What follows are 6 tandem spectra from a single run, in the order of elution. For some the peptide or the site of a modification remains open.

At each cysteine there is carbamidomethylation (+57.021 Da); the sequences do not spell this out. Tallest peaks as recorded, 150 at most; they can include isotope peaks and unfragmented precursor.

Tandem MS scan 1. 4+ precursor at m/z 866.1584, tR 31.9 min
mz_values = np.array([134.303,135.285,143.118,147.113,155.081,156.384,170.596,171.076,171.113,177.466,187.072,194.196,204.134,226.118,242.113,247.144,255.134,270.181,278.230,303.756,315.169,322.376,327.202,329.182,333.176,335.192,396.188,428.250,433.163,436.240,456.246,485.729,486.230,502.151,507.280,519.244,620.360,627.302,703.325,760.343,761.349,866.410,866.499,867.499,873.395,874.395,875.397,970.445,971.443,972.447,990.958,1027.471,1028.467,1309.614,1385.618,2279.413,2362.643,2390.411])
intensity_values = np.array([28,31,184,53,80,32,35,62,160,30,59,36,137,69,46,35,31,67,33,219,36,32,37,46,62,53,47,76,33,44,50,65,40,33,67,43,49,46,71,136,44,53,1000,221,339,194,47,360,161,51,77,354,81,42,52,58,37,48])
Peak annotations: {"147.113": "y1", "204.134": "y2", "333.176": "y3", "519.244": "y5", "703.325": "y7", "760.343": "y8", "873.395": "y9", "970.445": "y10", "485.729": "y10²⁺", "1027.471": "y11", "1309.614": "y14", "171.113": "b2", "270.181": "b3", "327.202": "b4", "456.246": "b5", "315.169": "y3-H2O", "143.118": "a2", "428.250": "a5", "155.081": "internal-GP", "171.076": "internal-P[Oxidation]G", "187.072": "internal-GE", "226.118": "internal-PQ", "242.113": "internal-GP[Oxidation]A", "396.188": "internal-QGPP[Oxidation]", "486.230": "y10²⁺ 13C", "761.349": "y8 13C", "874.395": "y9 13C", "875.397": "y9 13C2", "971.443": "y10 13C", "972.447": "y10 13C2", "1028.467": "y11 13C"}
Best hit: GLVGEP[Oxidation]GP[Oxidation]AGSKGESGNKGEP[Oxidation]GAAGPQGPP[Oxidation]GPSGEEGK
P(correct): 20%
Competing matches: GLVGEP[Oxidation]GPAGSKGESGNKGEP[Oxidation]GAAGP[Oxidation]QGPP[Oxidation]GPSGEEGK, probability 10%; anything else, probability 70%
The site of the modification is ambiguous.

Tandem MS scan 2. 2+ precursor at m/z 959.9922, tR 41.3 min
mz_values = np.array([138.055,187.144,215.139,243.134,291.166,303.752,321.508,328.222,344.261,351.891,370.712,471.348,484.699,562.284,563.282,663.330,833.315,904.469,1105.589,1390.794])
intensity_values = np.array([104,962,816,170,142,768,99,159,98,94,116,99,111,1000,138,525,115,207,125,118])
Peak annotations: {"291.166": "y3", "562.284": "y6", "663.330": "y7", "904.469": "y9", "215.139": "b2", "328.222": "b3", "187.144": "a2", "243.134": "internal-LE", "563.282": "y6 13C"}
Best hit: TLLEAEN[Deamidated]SRLQTPSSGSK
P(correct): 45%
Competing matches: TLLEAENSRLQ[Deamidated]TPSSGSK, probability 30%; TLLEAENSRLQTPSSGSK picked at isotope +1, probability 15%; anything else, probability 10%
A deamidated peptide is hard to tell from a heavier isotope of the unmodified one.

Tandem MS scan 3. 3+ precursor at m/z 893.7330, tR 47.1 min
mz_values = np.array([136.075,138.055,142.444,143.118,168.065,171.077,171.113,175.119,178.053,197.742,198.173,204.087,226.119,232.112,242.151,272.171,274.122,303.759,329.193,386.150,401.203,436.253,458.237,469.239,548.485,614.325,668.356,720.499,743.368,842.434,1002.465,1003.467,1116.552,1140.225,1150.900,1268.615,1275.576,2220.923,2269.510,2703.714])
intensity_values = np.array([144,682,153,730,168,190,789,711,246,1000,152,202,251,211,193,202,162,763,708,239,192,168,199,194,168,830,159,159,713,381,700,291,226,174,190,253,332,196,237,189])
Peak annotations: {"175.119": "y1", "272.171": "y2", "329.193": "y3", "458.237": "y4", "614.325": "y6", "743.368": "y7", "842.434": "y8", "1002.465": "y9", "1275.576": "y11", "171.113": "b2", "401.203": "b4", "143.118": "a2", "226.119": "internal-PQ", "274.122": "internal-CI", "386.150": "internal-PQC", "1003.467": "y9 13C"}
Best hit: GIETPQCDQSTGQCICVEGVEGPR picked at isotope +2
P(correct): 90%

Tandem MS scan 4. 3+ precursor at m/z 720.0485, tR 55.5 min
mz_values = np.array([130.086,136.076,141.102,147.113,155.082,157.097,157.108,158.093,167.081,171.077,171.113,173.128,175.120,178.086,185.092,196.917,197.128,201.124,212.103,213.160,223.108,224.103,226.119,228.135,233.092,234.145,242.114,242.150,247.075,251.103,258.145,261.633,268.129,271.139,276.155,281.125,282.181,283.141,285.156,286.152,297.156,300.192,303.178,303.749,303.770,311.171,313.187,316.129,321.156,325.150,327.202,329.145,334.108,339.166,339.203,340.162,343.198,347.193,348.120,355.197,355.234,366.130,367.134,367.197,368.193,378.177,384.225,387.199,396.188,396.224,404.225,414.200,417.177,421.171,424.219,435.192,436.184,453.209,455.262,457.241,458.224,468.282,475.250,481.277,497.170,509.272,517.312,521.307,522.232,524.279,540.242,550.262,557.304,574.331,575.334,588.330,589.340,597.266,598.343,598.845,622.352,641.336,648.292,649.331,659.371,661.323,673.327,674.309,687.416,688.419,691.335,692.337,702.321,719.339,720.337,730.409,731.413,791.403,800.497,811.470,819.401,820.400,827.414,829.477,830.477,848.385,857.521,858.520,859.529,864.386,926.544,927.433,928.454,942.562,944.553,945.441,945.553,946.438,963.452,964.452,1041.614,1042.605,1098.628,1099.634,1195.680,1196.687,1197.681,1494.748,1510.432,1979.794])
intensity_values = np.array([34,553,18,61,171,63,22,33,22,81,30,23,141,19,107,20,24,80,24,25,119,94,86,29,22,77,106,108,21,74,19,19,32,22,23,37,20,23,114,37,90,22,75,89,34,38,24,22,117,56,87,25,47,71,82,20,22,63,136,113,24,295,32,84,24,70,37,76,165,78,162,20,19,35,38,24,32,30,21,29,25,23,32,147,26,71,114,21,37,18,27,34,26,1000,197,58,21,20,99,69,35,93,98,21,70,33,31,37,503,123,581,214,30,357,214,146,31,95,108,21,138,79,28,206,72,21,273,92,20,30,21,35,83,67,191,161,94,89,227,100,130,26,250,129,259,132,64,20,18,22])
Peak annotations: {"175.120": "y1", "303.178": "y3", "404.225": "y4", "517.312": "y5", "574.331": "y6", "687.416": "y7", "800.497": "y8", "857.521": "y9", "944.553": "y10", "1041.614": "y11", "521.307": "y11²⁺", "1098.628": "y12", "1195.680": "y13", "598.343": "y13²⁺", "242.114": "b3", "540.242": "b6", "597.266": "b7", "864.386": "b10", "963.452": "b11", "157.108": "y1-H2O", "158.093": "y1-NH3", "286.152": "y3-NH3", "387.199": "y4-NH3", "557.304": "y6-NH3", "926.544": "y10-H2O", "224.103": "b3-H2O", "281.125": "b4-H2O", "522.232": "b6-H2O", "945.441": "b11-H2O", "155.082": "internal-PG", "157.097": "internal-GV", "167.081": "internal-SP-H2O", "171.077": "internal-GP[Oxidation]", "171.113": "internal-GL", "185.092": "internal-SP", "197.128": "internal-VP", "258.145": "internal-SGL", "268.129": "internal-PGP[Oxidation]", "283.141": "internal-QGP", "311.171": "internal-GVPG", "325.150": "internal-GPP[Oxidation]G", "339.166": "internal-PGPS", "343.198": "internal-ITGA", "355.197": "internal-PSGL", "367.197": "internal-PP[Oxidation]GV", "396.188": "internal-PGP[Oxidation]Q", "424.219": "internal-P[Oxidation]GVPG", "453.209": "internal-PGP[Oxidation]QG", "468.282": "internal-PSGLI", "509.272": "internal-PGPSGL", "550.262": "internal-PGP[Oxidation]QGP", "575.334": "y6 13C", "598.845": "y13²⁺ 13C", "688.419": "y7 13C", "858.520": "y9 13C", "859.529": "y9 13C2", "945.553": "y10 13C", "946.438": "b11-H2O 13C", "964.452": "b11 13C", "1099.634": "y12 13C", "1196.687": "y13 13C", "1197.681": "y13 13C2"}
Best hit: GSPGP[Oxidation]QGPP[Oxidation]GVPGPSGLIGITGAR
P(correct): 55%
Competing matches: GSP[Oxidation]GPQGPP[Oxidation]GVPGPSGLIGITGAR, probability 5%; GSPGPQGP[Oxidation]P[Oxidation]GVPGPSGLIGITGAR, probability 5%; anything else, probability 35%
The site of the modification is ambiguous.

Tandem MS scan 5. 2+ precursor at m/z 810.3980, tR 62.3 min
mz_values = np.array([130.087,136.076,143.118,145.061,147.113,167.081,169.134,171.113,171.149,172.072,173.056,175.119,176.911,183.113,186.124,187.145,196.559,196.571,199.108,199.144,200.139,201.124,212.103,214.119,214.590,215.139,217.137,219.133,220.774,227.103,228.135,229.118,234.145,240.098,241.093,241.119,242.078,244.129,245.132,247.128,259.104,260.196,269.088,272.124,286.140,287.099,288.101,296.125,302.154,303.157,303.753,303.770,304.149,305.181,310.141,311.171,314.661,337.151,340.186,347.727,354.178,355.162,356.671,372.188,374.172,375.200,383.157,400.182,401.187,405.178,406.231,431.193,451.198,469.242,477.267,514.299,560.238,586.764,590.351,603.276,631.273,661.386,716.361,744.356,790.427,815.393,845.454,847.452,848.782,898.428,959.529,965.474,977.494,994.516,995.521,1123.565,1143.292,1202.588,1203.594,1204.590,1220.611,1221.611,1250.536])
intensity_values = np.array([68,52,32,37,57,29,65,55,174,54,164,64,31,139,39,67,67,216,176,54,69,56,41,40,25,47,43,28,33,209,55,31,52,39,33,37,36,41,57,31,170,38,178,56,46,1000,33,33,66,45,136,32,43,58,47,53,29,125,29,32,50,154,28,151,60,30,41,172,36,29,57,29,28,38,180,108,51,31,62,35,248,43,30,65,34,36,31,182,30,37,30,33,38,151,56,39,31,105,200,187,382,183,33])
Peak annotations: {"147.113": "y1", "234.145": "y2", "305.181": "y3", "406.231": "y4", "477.267": "y5", "590.351": "y6", "661.386": "y7", "790.427": "y8", "847.452": "y9", "994.516": "y10", "1123.565": "y11", "1220.611": "y12", "173.056": "b2", "287.099": "b3", "400.182": "b4", "130.087": "y1-NH3", "977.494": "y10-NH3", "1202.588": "y12-H2O", "1203.594": "y12-NH3", "269.088": "b3-H2O", "383.157": "b4-NH3", "145.061": "a2", "259.104": "a3", "372.188": "a4", "172.072": "internal-GN", "199.108": "internal-PE-CO", "200.139": "internal-NL-CO", "227.103": "internal-PE", "228.135": "internal-NL", "244.129": "internal-ATA", "340.186": "internal-LPE", "374.172": "internal-PEF", "405.178": "internal-FGEA", "431.193": "internal-PEFG", "560.238": "internal-PEFGE", "631.273": "internal-PEFGEA", "288.101": "b3 13C", "401.187": "b4 13C", "995.521": "y10 13C", "1204.590": "y12-NH3 13C", "1221.611": "y12 13C"}
Best hit: N[Deamidated]GNLPEFGEAIATASK
P(correct): 85%
Competing matches: NGN[Deamidated]LPEFGEAIATASK, probability 15%
The site of the modification is ambiguous.

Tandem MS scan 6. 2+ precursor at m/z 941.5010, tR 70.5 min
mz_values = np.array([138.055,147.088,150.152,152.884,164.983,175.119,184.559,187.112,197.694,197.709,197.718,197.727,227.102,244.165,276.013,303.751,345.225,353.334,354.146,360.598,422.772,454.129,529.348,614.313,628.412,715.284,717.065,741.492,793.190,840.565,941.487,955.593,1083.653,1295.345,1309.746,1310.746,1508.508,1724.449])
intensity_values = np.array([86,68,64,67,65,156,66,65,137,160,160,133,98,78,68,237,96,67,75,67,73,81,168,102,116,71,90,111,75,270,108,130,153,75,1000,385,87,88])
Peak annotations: {"175.119": "y1", "345.225": "y3", "529.348": "y5", "628.412": "y6", "741.492": "y7", "840.565": "y8", "955.593": "y9", "1083.653": "y10", "1309.746": "y12", "227.102": "internal-PE", "1310.746": "y12 13C"}
Best hit: LSEN[Deamidated]GAPEQDVLVAIGLR
P(correct): 90%

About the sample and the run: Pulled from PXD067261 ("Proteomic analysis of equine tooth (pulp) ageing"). Source species: Equus caballus. For digestion, trypsin was used. Recorded on Q Exactive HF.